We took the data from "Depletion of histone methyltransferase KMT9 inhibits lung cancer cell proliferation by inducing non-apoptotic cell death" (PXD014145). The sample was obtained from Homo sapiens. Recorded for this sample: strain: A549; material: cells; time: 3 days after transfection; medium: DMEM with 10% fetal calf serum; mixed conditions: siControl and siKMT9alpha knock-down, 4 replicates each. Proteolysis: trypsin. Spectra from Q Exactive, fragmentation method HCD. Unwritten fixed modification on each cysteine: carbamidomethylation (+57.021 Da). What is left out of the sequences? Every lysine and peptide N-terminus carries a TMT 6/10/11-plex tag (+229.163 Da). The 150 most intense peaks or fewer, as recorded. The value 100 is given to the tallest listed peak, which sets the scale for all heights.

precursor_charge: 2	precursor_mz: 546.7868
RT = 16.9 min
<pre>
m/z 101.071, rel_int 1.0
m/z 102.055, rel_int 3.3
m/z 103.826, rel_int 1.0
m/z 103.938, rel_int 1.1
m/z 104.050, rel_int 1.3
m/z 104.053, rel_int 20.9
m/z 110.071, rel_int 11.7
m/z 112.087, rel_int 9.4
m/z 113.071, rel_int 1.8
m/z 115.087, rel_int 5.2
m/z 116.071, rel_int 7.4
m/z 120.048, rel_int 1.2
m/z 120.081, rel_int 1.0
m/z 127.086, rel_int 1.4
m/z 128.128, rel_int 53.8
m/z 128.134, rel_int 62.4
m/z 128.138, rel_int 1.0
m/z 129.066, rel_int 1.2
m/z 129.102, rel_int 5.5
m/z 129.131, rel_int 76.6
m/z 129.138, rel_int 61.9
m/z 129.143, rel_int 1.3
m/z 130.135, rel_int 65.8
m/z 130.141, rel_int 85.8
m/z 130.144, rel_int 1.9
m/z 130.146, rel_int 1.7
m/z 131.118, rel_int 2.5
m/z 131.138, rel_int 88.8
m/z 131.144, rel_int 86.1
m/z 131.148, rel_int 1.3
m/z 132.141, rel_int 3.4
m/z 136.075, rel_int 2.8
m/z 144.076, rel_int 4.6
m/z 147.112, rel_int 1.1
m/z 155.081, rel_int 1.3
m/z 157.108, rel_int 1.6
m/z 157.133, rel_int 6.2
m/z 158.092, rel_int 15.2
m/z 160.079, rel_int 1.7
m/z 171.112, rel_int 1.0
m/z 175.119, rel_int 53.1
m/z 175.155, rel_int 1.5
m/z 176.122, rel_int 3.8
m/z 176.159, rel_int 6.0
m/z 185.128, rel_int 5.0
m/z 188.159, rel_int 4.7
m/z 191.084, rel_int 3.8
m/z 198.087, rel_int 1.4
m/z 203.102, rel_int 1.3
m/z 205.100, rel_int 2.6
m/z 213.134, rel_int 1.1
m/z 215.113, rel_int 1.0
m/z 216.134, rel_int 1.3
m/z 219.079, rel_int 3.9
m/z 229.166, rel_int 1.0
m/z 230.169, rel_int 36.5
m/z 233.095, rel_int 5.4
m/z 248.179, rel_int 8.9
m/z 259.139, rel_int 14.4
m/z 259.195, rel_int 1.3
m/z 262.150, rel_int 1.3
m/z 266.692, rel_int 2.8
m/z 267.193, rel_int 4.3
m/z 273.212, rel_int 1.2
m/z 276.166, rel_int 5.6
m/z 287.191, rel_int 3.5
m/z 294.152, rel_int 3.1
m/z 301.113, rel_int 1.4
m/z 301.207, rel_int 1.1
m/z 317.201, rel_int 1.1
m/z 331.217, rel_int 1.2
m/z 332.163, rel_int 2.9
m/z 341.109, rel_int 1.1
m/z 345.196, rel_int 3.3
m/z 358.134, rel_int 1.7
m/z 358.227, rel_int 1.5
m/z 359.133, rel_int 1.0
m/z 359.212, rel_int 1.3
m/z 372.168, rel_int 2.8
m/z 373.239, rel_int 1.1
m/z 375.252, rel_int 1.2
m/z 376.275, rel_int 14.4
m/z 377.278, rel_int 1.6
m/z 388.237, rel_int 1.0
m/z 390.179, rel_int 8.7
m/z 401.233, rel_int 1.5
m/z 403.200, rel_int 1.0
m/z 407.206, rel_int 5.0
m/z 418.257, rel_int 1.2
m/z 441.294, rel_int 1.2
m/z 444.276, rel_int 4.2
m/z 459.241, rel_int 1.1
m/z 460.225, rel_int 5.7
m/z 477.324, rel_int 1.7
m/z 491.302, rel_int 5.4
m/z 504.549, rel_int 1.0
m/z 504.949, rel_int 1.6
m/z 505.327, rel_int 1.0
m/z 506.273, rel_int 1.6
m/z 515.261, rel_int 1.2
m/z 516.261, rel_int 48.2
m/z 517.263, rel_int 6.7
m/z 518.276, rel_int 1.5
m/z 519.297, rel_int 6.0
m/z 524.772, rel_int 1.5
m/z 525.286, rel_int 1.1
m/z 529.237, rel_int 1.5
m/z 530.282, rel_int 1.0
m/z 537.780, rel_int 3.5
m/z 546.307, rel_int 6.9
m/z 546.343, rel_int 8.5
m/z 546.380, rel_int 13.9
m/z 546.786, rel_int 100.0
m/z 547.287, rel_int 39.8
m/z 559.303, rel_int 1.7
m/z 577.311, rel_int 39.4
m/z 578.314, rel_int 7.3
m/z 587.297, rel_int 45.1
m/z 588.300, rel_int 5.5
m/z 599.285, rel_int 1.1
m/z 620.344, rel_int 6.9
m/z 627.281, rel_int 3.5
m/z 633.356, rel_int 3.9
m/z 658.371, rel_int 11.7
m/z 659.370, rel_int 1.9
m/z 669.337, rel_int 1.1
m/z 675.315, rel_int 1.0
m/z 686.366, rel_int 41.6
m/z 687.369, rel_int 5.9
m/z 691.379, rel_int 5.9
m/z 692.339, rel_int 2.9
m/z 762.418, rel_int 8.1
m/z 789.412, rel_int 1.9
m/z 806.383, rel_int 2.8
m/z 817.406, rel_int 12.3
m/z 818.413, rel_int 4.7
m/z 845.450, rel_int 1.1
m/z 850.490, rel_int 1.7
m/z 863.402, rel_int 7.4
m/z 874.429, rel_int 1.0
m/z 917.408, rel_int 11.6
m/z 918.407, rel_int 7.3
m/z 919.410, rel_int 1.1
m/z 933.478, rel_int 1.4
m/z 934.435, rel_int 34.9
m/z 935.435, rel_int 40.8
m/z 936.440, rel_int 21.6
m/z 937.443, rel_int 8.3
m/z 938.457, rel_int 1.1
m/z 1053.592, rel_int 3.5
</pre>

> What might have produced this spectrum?
GNDAVMTR
Probability: 0.99

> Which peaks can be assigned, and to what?
* 175.12 = y1+
* 276.17 = y2+
* 407.21 = y3+
* 506.27 = y4+
* 577.31 = y5+
* 692.34 = y6+
* 806.38 = y7+
* 287.19 = b1+
* 401.23 = b2+
* 516.26 = b3+
* 587.30 = b4+
* 686.37 = b5+
* 817.41 = b6+
* 157.11 = y1-H2O+
* 158.09 = y1-NH3+
* 259.14 = y2-NH3+
* 390.18 = y3-NH3+
* 559.30 = y5-H2O+
* 675.32 = y6-NH3+
* 669.34 = b5-NH3+
* 259.20 = a1+
* 373.24 = a2+
* 658.37 = a5+
* 789.41 = a6+
* 537.78 = prec-H2O++
* 546.79 = prec++
* 171.11 = internal AV
* 205.10 = internal MT-CO
* 233.10 = internal MT
* 301.11 = internal NDA
* 332.16 = internal VMT
* 403.20 = internal AVMT
* 104.05 = imm M
* 112.09 = imm R-NH3
* 230.17 = whole tag
* 128.13 = reporter ion
* 128.13 = reporter ion
* 128.14 = reporter ion
* 129.13 = reporter ion
* 129.14 = reporter ion
* 129.14 = reporter ion
* 130.14 = reporter ion
* 130.14 = reporter ion
* 130.14 = reporter ion
* 130.15 = reporter ion
* 131.14 = reporter ion
* 131.14 = reporter ion
* 131.15 = reporter ion
* 132.14 = reporter ion M+1
* 176.12 = y1+ M+1
* 517.26 = b3+ M+1
* 547.29 = prec++ M+1
* 578.31 = y5+ M+1
* 588.30 = b4+ M+1
* 659.37 = a5+ M+1
* 687.37 = b5+ M+1
* 818.41 = b6+ M+1

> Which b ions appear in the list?
b1, b2, b3, b4, b5 and b6.

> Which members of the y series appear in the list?
y1, y2, y3, y4, y5, y6 and y7.